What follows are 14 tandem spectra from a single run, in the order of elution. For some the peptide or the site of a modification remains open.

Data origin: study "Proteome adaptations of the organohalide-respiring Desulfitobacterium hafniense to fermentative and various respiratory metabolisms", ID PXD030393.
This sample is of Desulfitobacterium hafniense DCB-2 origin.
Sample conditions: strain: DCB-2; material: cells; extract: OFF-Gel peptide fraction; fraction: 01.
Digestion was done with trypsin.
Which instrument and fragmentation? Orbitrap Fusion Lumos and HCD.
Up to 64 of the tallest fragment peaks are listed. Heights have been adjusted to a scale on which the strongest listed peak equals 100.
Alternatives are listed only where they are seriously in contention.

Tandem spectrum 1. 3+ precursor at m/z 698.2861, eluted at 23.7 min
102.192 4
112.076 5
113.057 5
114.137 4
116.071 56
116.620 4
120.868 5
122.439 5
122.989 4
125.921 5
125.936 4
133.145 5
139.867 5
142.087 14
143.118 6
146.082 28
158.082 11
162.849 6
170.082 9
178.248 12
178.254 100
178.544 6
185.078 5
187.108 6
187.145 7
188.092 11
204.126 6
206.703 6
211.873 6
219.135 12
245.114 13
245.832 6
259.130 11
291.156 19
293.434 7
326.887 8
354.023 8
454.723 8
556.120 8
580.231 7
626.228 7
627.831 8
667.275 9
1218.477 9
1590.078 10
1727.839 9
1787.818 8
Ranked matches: not identified
Observed mass: 2091.836 Da

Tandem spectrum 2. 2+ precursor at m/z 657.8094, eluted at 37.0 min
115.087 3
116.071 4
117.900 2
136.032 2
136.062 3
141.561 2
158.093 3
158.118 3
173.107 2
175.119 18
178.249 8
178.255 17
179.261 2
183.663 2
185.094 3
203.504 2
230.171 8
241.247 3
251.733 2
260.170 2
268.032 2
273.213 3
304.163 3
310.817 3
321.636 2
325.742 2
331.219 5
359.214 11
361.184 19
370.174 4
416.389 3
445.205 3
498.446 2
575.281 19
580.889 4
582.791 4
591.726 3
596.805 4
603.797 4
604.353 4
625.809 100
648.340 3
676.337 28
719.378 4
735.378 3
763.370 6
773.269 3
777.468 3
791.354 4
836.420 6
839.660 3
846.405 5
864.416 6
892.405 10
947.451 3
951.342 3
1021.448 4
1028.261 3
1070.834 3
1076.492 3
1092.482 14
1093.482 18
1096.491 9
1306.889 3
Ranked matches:
* [TMT6plex]-ETTDSTM[Oxidation]ER	0.85
Molecular formula: C48[13C]4H88N13[15N]O23S
Observed mass: 1313.604 Da
Peaks accounted for: 158.093 [y1-17]; 175.119 [y1]; 230.171 [whole tag]; 304.163 [y2]; 331.219 [a1]; 359.214 [b1]; 575.281 [y5-64]; 625.809 [precursor-64^2+]; 648.340 [a4]; 676.337 [b4]; 735.378 [a5]; 763.370 [b5]; 791.354 [y7-64]; 836.420 [a6]; 846.405 [b6-18]; 864.416 [b6]; 892.405 [y8-64]; 947.451 [b7-64]; 1076.492 [b8-64]

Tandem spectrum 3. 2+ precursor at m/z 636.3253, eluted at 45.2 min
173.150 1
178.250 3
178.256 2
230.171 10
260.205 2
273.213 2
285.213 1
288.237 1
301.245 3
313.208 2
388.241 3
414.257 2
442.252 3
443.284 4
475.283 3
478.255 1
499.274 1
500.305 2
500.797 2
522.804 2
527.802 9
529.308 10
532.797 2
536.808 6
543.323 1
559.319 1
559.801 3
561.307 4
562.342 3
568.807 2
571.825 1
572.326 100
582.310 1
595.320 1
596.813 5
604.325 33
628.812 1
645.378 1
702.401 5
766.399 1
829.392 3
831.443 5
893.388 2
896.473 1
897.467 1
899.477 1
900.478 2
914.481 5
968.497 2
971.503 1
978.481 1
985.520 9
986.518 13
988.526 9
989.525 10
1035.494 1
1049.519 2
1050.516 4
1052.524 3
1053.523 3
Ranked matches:
* [TMT6plex]-M[Oxidation]EGM[Oxidation]K[TMT6plex]DA	0.25
Observed mass: 1270.636 Da
Peaks accounted for: 230.171 [whole tag]; 442.252 [b2-64]; 478.255 [a2]; 499.274 [b3-64]; 562.342 [y3]; 604.325 [precursor-64^2+]; 645.378 [y4-64]; 702.401 [y5-64]; 766.399 [y5]; 831.443 [y6-64]; 1050.516 [b5-17]

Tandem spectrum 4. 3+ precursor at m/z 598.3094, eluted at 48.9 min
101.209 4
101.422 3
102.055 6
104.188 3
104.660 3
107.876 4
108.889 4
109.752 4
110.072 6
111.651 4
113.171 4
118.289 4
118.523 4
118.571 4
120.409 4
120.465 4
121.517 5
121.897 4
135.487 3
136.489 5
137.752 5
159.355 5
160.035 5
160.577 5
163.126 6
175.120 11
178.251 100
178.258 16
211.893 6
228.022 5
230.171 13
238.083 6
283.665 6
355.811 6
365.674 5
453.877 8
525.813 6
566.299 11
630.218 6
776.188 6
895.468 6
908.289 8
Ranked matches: no reliable match
Observed mass: 1791.906 Da

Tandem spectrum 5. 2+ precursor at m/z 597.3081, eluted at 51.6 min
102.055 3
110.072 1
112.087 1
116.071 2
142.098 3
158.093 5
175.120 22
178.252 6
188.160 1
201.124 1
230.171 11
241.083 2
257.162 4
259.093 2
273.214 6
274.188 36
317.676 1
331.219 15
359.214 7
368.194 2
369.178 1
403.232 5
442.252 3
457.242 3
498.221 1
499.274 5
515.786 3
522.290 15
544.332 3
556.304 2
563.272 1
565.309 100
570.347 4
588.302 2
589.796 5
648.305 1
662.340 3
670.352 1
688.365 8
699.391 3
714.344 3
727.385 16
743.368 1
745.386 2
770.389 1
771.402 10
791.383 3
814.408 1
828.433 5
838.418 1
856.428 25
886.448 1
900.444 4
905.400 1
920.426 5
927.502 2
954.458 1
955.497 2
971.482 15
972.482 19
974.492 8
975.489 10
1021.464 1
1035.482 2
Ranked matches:
* [Acetyl]-M[Oxidation]EDK[TMT6plex]EVR	0.25
Observed mass: 1192.602 Da
Peaks accounted for: 102.055 [Imm-E]; 112.087 [Imm-R-17]; 158.093 [y1-17]; 175.120 [y1]; 230.171 [whole tag]; 257.162 [y2-17]; 274.188 [y2]; 403.232 [y3]; 565.309 [precursor-64^2+]; 588.302 [precursor-18^2+]; 727.385 [b4-64]; 791.383 [b4]; 856.428 [b5-64]; 920.426 [b5]; 955.497 [b6-64]

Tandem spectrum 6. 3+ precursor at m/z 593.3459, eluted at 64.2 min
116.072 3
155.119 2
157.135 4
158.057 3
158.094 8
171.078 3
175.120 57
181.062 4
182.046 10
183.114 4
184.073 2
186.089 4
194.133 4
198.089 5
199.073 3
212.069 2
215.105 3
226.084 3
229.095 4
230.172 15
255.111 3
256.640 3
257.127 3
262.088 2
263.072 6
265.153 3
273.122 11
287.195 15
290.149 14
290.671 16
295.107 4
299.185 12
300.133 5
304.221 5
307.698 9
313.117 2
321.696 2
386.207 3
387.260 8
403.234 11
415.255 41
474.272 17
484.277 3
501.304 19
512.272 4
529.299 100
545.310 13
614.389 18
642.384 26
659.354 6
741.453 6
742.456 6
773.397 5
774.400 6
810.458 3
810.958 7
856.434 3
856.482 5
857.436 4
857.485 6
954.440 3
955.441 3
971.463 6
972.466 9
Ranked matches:
* [TMT6plex]-DEK[TMT6plex]ELEEAK[TMT6plex]	0.30
Observed mass: 1777.016 Da
Peaks accounted for: 230.172 [whole tag]; 474.272 [y6^2+]

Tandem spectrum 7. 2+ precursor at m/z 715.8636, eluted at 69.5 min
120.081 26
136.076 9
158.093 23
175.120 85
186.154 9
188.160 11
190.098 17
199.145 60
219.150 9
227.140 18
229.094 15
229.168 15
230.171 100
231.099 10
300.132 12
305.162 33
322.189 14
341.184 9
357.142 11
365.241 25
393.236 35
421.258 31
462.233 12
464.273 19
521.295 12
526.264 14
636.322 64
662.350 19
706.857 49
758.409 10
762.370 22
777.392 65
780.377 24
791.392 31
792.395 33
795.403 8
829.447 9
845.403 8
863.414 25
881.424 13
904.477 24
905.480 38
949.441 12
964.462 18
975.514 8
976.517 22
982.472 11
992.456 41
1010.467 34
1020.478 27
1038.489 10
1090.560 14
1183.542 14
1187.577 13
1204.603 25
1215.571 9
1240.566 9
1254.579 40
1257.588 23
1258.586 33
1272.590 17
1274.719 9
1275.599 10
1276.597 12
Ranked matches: unknown
Observed mass: 1429.713 Da

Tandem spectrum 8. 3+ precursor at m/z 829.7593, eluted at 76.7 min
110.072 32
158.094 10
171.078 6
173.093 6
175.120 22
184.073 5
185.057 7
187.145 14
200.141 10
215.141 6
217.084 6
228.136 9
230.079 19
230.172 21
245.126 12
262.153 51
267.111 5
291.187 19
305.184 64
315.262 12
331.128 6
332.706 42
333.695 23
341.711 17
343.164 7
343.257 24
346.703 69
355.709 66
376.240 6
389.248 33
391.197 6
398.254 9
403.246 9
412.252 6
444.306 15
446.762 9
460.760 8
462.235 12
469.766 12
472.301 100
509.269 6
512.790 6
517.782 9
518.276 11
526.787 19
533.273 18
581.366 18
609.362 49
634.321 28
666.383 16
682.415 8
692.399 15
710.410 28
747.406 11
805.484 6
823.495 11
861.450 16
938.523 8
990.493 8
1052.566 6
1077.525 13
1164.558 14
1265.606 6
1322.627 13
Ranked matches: unidentified
Observed mass: 2486.256 Da

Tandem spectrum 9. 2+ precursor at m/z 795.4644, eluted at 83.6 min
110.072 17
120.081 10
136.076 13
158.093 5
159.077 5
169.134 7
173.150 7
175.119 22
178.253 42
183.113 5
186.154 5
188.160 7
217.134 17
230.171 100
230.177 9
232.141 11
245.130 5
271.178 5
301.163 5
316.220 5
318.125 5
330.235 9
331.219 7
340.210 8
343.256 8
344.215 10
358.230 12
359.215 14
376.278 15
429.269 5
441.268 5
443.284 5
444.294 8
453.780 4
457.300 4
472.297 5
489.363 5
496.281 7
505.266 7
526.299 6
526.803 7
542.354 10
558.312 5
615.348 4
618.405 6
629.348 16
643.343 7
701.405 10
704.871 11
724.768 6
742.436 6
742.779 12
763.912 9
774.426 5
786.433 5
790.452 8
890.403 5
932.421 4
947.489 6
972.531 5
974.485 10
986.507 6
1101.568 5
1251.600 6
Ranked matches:
* [TMT6plex]-ELTQVGDELK[TMT6plex]	0.90
Molecular formula: C64[13C]8H122N14[15N]2O23
Observed mass: 1588.914 Da
Peaks accounted for: 230.171 [whole tag]; 331.219 [a1]; 359.215 [b1]; 376.278 [y1]; 472.297 [b2]; 489.363 [y2]; 618.405 [y3]; 701.405 [b4]; 790.452 [y5]; 972.531 [b7]; 1101.568 [b8]

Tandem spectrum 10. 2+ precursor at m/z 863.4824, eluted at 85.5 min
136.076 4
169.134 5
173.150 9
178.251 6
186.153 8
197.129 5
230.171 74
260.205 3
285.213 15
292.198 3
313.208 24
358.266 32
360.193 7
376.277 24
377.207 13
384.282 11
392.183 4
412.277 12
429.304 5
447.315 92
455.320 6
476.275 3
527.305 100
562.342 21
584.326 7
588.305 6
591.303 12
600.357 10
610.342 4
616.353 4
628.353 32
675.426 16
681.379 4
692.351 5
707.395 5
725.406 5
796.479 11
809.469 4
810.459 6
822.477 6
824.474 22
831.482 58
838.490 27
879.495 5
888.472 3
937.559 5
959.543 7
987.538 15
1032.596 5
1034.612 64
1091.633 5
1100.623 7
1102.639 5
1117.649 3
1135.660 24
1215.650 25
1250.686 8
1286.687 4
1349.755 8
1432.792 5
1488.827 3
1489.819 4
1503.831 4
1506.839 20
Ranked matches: no peptide assigned
Observed mass: 1724.950 Da

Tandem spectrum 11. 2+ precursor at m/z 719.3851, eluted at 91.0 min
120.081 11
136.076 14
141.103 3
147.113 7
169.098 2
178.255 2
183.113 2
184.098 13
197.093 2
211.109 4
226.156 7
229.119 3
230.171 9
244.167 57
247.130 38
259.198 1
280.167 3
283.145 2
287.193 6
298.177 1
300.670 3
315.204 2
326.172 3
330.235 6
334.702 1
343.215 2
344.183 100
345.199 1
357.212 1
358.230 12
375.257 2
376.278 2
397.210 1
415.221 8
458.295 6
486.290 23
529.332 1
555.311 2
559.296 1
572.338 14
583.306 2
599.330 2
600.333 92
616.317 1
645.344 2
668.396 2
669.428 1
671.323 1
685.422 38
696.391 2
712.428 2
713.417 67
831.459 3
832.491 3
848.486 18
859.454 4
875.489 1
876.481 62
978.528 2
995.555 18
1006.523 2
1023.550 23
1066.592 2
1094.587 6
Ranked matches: unassigned
Observed mass: 1436.756 Da

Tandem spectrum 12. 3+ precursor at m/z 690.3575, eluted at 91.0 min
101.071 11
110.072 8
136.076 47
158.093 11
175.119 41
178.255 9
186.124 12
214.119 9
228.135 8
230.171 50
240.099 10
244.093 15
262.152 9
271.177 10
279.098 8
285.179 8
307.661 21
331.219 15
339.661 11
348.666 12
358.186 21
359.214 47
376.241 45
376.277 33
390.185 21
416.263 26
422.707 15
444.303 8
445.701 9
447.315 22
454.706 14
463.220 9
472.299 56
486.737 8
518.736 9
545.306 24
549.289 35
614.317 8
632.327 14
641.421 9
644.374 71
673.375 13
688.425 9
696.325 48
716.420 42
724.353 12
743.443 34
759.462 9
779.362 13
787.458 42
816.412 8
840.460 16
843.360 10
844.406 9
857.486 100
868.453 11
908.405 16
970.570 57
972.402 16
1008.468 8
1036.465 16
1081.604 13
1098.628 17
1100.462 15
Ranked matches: no confident match
Observed mass: 2068.051 Da

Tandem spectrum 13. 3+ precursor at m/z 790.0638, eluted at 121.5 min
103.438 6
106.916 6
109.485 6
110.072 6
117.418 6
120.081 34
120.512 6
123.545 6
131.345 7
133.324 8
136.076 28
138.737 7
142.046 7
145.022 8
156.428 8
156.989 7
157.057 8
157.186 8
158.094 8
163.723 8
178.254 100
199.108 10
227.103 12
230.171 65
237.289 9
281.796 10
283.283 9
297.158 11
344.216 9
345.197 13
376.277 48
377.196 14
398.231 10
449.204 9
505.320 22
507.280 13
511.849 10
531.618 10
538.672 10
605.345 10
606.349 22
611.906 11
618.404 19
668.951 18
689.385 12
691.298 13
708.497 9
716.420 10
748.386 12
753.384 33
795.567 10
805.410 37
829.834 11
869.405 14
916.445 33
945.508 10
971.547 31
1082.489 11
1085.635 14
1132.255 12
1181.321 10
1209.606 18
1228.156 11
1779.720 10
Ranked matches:
* [TMT6plex]-NYVM[Oxidation]YLEDIIGC[Carbamidomethyl]M[Oxidation]EK[TMT6plex]	0.95
Molecular formula: C98[13C]8H168N20[15N]2O32S3
Observed mass: 2367.170 Da
Peaks accounted for: 136.076 [Imm-Y]; 230.171 [whole tag]; 344.216 [b1]; 376.277 [y1]; 505.320 [y2]; 507.280 [b2]; 606.349 [b3]; 689.385 [b4-64]; 748.386 [y4-64]; 753.384 [b4]; 805.410 [y5-64]; 869.405 [y5]; 916.445 [b5]; 1209.606 [b8-64]

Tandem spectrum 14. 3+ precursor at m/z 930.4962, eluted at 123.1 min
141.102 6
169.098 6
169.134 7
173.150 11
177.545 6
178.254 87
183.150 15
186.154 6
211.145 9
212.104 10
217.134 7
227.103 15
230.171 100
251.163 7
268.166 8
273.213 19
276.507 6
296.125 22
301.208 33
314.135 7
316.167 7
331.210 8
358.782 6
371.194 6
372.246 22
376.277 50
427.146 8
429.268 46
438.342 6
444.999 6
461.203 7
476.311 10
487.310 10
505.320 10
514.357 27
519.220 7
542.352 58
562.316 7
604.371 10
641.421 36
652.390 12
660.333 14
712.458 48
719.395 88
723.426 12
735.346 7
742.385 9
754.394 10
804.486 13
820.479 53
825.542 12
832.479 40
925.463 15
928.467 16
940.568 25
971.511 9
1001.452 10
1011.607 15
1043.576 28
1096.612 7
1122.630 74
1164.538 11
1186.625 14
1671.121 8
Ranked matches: none found
Observed mass: 2788.467 Da